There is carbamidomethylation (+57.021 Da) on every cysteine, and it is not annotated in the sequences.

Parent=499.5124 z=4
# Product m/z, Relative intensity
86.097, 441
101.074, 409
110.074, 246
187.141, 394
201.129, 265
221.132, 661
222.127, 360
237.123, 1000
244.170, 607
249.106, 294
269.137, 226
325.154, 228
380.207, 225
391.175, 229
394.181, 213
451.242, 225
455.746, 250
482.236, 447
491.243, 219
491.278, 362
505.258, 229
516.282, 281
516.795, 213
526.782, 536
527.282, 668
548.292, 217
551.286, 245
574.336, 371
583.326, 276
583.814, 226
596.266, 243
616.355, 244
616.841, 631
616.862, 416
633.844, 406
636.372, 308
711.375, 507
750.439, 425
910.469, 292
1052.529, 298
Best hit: QAAASATQTIAAAQHAASTPK (strong)
Modifications: none; Formula: C83H139N27O30; Theoretical neutral mass: 1994.0181 Da; Intensity explained: 43%; Bond coverage: 8 of 20; Protein match: Talin-1 (TLN1, Q9Y490); Location: 923-943; Species: Homo sapiens
Identified fragments: 86.097 = Imm-L/I, 101.074 = a1, 110.074 = Imm-H, 244.170 = y2, 325.154 = b4-NH3, 455.746 = y9^2, 482.236 = b6-H2O, 491.243 = y10^2, 526.782 = y11^2, 527.282 = y11^2 isotope, 574.336 = y6, 583.326 = y12^2, 633.844 = y13^2, 711.375 = y7, 910.469 = y9, 1052.529 = y11

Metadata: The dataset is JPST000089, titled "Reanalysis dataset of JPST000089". The material is from Homo sapiens. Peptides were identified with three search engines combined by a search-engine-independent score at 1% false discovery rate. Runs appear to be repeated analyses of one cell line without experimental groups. Experimental condition: strain: TIG-120; material: dermal fibroblast cells. Cleaved with trypsin. These spectra were measured on TripleTOF 5600.